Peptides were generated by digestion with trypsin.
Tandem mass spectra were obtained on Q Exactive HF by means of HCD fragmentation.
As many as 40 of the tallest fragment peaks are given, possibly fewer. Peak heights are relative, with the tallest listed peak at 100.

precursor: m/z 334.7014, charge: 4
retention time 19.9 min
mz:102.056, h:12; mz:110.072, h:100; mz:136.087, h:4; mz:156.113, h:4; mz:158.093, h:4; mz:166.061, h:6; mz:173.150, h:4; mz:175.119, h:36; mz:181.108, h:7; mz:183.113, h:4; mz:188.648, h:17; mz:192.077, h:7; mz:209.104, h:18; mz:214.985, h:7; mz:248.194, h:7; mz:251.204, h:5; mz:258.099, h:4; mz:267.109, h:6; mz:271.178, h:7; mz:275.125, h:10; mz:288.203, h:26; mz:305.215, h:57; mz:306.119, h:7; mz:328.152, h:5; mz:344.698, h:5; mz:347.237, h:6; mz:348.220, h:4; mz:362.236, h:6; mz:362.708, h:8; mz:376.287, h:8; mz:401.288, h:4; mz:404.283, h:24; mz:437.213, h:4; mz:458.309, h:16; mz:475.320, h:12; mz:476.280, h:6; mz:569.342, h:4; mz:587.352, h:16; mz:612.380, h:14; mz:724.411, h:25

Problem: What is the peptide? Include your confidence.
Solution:
- [TMTpro]-VAHHEGLIR (confidence 99%)

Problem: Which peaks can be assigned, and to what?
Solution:
H immonium 110.072
cleaved tag 305.215
y1 175.119
y2 288.203
y6 724.411
b1 404.283
internal-AH 209.104
y5 587.352
y4 458.309
b3 612.380
b2 475.320
E immonium 102.056
internal-HH 275.125
y6++ 362.708
a1 376.287
y2-NH3 271.178
internal-AH-CO 181.108
internal-HE 267.109
y1-NH3 158.093
y5-H2O 569.342
y3 401.288
internal-HEGL 437.213

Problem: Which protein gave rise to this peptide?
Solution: Switch-associated protein 70 (SWAP70, Q9UH65), residues 538 to 546.

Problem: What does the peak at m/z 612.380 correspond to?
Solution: m/z 612.380 is assigned as b3, that is, the first 3 residues (VAH), charge 1+.

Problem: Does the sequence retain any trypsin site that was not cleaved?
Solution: Missed sites: 0.